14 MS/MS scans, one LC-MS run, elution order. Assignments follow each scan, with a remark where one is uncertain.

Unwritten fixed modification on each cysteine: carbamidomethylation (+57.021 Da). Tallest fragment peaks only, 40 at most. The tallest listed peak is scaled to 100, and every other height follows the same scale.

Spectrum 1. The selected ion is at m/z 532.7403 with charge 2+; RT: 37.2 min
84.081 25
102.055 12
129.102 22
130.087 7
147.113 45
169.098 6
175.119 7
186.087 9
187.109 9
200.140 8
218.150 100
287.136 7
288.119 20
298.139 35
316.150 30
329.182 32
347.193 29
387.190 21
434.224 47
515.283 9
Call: no peptide assigned
Neutral mass: 1063.466 Da

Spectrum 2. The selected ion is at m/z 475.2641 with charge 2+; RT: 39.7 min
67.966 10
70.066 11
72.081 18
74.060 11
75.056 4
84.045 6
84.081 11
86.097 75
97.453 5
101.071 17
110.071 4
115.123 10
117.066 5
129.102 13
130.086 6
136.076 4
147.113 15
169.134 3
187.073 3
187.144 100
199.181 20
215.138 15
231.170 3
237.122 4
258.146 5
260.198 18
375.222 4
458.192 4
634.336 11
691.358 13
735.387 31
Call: no reliable match
Neutral mass: 948.514 Da

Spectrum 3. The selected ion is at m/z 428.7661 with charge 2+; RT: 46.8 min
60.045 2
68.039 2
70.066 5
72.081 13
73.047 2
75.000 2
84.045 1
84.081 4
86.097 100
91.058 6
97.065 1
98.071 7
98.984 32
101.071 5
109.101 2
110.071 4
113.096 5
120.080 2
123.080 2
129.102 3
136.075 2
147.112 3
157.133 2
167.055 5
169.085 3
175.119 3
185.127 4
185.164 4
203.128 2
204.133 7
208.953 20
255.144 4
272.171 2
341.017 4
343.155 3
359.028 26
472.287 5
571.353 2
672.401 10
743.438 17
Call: no peptide assigned
Neutral mass: 855.518 Da

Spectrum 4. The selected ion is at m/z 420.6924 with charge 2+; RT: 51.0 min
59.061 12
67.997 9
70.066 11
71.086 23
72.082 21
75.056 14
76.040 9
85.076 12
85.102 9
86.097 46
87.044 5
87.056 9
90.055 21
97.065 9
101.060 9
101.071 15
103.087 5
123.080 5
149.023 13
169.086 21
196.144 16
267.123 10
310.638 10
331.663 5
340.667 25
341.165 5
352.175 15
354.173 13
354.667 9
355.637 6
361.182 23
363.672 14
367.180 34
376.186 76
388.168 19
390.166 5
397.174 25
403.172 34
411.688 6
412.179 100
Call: unidentified
Neutral mass: 839.370 Da

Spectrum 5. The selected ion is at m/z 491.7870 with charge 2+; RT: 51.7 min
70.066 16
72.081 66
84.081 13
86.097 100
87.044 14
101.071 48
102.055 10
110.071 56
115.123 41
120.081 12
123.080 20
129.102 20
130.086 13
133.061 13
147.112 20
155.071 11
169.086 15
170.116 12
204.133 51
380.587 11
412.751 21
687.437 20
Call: none found
Neutral mass: 981.559 Da

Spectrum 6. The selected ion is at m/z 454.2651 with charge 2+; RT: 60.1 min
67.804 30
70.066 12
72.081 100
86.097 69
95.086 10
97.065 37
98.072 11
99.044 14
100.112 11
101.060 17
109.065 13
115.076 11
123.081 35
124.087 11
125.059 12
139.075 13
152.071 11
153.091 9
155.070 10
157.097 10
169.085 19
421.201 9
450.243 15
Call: none found
Neutral mass: 906.516 Da

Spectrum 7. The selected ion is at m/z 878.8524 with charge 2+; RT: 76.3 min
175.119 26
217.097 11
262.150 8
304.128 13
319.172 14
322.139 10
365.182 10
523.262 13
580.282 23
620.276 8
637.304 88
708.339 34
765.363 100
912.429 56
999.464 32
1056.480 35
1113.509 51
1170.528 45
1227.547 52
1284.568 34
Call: no peptide assigned
Neutral mass: 1755.690 Da

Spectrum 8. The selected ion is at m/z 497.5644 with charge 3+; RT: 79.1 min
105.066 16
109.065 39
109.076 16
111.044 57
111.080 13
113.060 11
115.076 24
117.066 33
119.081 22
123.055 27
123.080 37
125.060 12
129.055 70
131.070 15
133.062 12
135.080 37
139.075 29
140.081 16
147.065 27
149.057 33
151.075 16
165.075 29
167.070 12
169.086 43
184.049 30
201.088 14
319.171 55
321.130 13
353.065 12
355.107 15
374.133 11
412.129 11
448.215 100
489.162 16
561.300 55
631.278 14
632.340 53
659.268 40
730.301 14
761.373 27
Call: not identified
Neutral mass: 1489.671 Da

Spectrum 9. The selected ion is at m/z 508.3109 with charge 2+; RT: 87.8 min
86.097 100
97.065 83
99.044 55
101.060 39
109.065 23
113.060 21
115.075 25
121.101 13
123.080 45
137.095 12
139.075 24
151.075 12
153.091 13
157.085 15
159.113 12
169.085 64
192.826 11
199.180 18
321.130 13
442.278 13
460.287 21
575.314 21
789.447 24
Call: LLTLDATIR, 85%
Mass error: -0.1 ppm; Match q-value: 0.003; Source protein: Pyrrolo-quinoline quinone repeat domain-containing protein (CHLRE_16g690950v5, A0A2K3CSM3); Neutral mass: 1014.607 Da; Order not fixed by the main ion series: T3-L4, A6-R9
Interpreted peaks: 86.097 (Imm-L/I), 789.447 (y7), 575.314 (y5), 460.287 (y4), 199.180 (a2), 442.278 (y4-H2O)

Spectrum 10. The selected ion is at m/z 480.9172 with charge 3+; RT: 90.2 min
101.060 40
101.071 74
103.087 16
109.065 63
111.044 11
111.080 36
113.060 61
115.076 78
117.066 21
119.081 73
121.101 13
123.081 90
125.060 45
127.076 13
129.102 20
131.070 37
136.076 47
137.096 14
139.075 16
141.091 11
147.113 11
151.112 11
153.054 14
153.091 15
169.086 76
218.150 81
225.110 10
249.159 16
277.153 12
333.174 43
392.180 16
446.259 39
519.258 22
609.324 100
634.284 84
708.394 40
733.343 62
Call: no peptide assigned
Neutral mass: 1439.730 Da

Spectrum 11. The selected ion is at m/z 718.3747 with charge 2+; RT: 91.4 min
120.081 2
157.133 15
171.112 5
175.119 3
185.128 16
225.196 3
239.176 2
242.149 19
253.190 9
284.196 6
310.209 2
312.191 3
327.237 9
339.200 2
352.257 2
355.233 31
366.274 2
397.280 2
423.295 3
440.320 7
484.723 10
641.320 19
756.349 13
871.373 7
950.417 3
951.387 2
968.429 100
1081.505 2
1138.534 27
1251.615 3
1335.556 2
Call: unassigned
Neutral mass: 1434.735 Da

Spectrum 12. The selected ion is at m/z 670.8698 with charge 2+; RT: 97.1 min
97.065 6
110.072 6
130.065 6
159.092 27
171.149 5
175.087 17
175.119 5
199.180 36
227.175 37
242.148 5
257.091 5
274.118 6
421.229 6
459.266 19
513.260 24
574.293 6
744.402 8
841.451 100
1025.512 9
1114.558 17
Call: none found
Neutral mass: 1339.725 Da

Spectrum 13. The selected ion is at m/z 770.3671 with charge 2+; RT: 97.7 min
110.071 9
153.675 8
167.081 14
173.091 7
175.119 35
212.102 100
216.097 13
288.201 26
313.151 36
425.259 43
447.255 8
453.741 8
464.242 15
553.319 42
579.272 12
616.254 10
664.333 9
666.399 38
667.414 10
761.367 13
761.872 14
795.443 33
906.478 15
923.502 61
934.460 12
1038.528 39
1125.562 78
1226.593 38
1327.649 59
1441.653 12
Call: not identified
Neutral mass: 1538.720 Da

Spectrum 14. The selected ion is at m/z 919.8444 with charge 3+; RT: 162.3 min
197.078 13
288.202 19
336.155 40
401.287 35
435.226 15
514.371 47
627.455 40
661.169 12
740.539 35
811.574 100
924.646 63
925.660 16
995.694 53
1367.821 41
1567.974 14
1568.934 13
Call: unassigned
Neutral mass: 2756.511 Da
Seems to contain ions of: TAYVATGPGAASAASLDEQALALLLLLR/3 at m/z 919.51, with 288.202 (y2), 336.155 (b3), 401.287 (y3), 435.226 (b4), 514.371 (y4), 627.455 (y5), 740.539 (y6), 811.574 (y7), 995.694 (y9), 1367.821 (y12)

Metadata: The origin of the sample is Chlamydomonas reinhardtii. Recorded for this sample: material: soluble secretome of mating gametes; extract: SDS-PAGE gel slice, tryptic digest. Protease for the digest: trypsin. Spectrometer: Orbitrap Fusion.